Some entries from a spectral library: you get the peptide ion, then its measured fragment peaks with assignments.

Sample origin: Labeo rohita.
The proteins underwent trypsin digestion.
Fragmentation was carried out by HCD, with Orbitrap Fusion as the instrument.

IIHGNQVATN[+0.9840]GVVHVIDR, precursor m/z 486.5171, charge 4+
105.065	26	?
110.070	34	imm. H
120.079	18	?
129.101	25	?
136.074	15	?
141.101	18	?
145.096	13	internal AT-CO
147.111	17	?
169.095	11	?
169.132	21	?
173.090	15	internal AT
173.474	17	?
175.117	36	y1
197.126	19	?
199.179	23	a2
201.121	10	internal ID-CO
213.031	10	?
227.101	10	?
227.173	17	b2
229.116	11	internal ID
244.163	19	?
248.067	15	?
260.195	15	?
272.122	12	internal N[+0.9840]GV
276.664	37	?
301.155	10	?
309.669	11	?
318.182	18	?
320.179	27	y5++
323.666	12	b6-NH3++
332.179	22	b6++
345.175	10	?
350.689	14	?
359.203	39	?
364.232	18	b3
367.715	20	?
369.713	14	y6++
373.205	23	?
390.195	11	?
403.227	34	y3
437.185	19	internal HGNQ
447.758	33	y8++
462.555	15	?
496.280	11	?
502.294	46	y4
505.270	59	y9++
535.294	21	b5
537.264	16	?
547.288	10	?
550.271	12	?
552.319	28	?
555.795	50	y10++
561.283	10	?
582.306	20	y11-H2O++
591.310	33	y11++
639.352	87	y5
646.328	11	b6-NH3
659.346	16	?
663.351	100	b6
723.339	38	?
738.419	51	y6
762.414	16	b7
894.506	16	y8
1009.532	37	y9
Match probability: 99%

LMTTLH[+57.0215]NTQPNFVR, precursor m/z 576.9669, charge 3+
101.070	9	imm. Q
102.054	10	?
110.071	16	imm. H
120.080	41	imm. F
127.086	8	?
129.101	35	?
130.085	9	?
136.075	40	?
143.117	19	?
147.112	22	?
165.054	8	?
167.091	32	?
169.132	86	?
173.473	91	?
175.085	7	?
175.118	25	y1
182.080	25	?
187.070	11	?
201.122	19	?
217.135	67	a2
221.083	12	?
232.110	27	?
235.106	100	?
244.091	9	?
245.130	14	b2
263.102	15	?
316.131	8	?
316.678	10	y5++
333.178	15	?
355.068	40	?
445.229	9	?
510.254	8	?
562.260	8	?
567.302	9	?
585.290	29	y9++
608.292	8	?
624.303	11	?
632.347	77	y5
639.302	10	?
641.834	13	y10++
642.337	14	y10++ iso1
692.351	16	y11++
724.368	11	?
725.351	10	?
734.365	17	y12-NH3++
742.878	61	y12++
758.365	8	?
792.385	12	?
795.411	10	?
799.889	17	y13-NH3++
804.367	10	?
805.363	10	?
808.395	22	y13++
812.387	8	?
816.381	10	?
853.407	7	?
861.445	19	y7
866.463	28	?
891.402	22	?
893.439	35	?
904.418	10	?
957.532	10	?
975.488	36	y8
1169.573	13	y9
Match probability: 90%